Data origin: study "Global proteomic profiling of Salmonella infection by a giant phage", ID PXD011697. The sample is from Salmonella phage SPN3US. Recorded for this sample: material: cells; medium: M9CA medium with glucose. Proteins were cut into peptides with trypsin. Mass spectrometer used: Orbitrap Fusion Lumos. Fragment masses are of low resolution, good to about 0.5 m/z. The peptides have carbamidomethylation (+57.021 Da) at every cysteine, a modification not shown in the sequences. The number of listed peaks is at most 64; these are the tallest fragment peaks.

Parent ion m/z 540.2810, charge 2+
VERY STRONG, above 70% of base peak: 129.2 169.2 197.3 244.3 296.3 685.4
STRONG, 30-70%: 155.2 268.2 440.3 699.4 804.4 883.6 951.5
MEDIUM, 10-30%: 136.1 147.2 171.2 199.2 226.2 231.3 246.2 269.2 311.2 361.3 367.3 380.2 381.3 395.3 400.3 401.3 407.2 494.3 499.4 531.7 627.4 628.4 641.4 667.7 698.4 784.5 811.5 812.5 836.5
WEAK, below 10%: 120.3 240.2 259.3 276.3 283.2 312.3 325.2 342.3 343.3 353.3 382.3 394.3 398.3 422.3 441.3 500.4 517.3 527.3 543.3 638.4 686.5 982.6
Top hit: KFYFSYPK (almost certain)
Precursor error: -1.2 ppm
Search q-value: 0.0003
Observed mass: 1078.547 Da
Annotation: [(120.3, "F immonium"), (129.2, "y1-18"), (136.1, "Y immonium"), (147.2, "y1"), (226.2, "y2-18"), (244.3, "y2"), (259.3, "b2-17"), (276.3, "b2"), (407.2, "y3"), (422.3, "b3-17"), (494.3, "y4"), (641.4, "y5"), (804.4, "y6"), (836.5, "b6"), (951.5, "y7")]